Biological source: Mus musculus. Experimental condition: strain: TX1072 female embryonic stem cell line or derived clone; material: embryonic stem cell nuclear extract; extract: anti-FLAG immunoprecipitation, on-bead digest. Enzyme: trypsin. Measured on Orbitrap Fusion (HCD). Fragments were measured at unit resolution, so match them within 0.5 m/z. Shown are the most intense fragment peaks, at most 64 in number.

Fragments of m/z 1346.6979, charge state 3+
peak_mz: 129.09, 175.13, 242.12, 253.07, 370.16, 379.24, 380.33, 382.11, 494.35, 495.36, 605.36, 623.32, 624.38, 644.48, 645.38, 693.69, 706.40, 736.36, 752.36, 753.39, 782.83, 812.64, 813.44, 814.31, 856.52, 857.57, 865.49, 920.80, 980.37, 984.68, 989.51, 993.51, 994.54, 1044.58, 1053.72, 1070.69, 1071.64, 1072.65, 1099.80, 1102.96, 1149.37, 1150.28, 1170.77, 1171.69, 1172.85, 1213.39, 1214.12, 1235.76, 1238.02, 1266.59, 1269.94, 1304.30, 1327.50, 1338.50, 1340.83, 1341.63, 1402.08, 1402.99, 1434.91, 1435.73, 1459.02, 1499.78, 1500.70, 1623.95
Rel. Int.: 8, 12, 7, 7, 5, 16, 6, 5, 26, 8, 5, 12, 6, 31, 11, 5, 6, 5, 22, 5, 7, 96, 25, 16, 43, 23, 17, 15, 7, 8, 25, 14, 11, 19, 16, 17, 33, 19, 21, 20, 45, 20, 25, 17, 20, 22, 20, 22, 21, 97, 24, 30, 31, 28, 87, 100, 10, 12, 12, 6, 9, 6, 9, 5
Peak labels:
mz,ion
1266.59,y33(3+)
1340.83,parent-H2O(3+)
1149.37,b19(2+)
856.52,y8
1071.64,y10
644.48,y6
1327.50,b22(2+)
1304.30,y34(3+)
494.35,b4
1170.77,y11
989.51,y18(2+)
857.57,y8 M+1
752.36,b6
1235.76,b10
1238.02,y22(2+)
1172.85,y21-H2O(2+)
1072.65,y10 M+1
1171.69,y11 M+1
865.49,b7
379.24,b3
920.80,y17(2+)
993.51,b8
623.32,b5
1434.91,b24(2+)
175.13,y1
645.38,y6 M+1
1459.02,y26(2+)
495.36,b4 M+1
984.68,y9
242.12,b2
624.38,b5 M+1
1499.78,y14
753.39,b6 M+1
605.36,b5-H2O
Proposed peptides:
- KLHDEEIQELQ(deam)AQIQEQHVQIDVDVSKPDLTAALR [35%]
- KLHDEEIQELQAQ(deam)IQEQHVQIDVDVSKPDLTAALR [25%]
- KLHDEEIQELQAQIQEQHVQ(deam)IDVDVSKPDLTAALR [15%]
- KLHDEEIQELQAQIQEQ(deam)HVQIDVDVSKPDLTAALR [5%]
- other [20%]
Protein: Vimentin (Vim, P20152)
Taxon: Mus musculus
Neutral mass: 4037.072 Da